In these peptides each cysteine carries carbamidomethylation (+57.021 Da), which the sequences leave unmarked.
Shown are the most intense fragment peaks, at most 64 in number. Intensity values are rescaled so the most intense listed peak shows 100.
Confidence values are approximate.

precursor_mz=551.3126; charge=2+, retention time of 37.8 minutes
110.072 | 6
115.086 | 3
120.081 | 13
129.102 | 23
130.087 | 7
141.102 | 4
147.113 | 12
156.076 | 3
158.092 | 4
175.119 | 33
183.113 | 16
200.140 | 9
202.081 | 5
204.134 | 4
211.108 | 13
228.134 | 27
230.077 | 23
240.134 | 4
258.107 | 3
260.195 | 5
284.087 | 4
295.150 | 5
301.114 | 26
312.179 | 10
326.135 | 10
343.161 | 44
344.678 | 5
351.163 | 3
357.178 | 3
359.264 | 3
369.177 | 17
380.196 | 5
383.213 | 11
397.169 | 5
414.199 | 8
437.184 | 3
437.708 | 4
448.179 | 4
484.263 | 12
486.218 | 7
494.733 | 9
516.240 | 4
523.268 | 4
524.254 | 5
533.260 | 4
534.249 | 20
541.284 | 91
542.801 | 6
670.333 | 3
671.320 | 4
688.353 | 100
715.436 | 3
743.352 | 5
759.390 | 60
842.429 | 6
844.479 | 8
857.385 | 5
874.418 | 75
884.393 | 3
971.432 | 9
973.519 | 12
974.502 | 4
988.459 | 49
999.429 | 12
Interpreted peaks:
129.102 y1-H2O
130.087 y1-NH3
147.113 y1
240.134 b2-H2O
260.195 y2
359.264 y3
369.177 b3-H2O
542.801 precursor-NH3²⁺
715.436 y6
743.352 b6
842.429 b7
844.479 y7
973.519 y8
Best match: KEEVQEVIK
Assignment confidence: high
Elemental formula: C48H84N12O17
Backbone bonds with an ion: 6 of 8
Neutral mass: 1100.611 Da

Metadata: Digestion of the proteins employed trypsin. Fragmentation | HCD.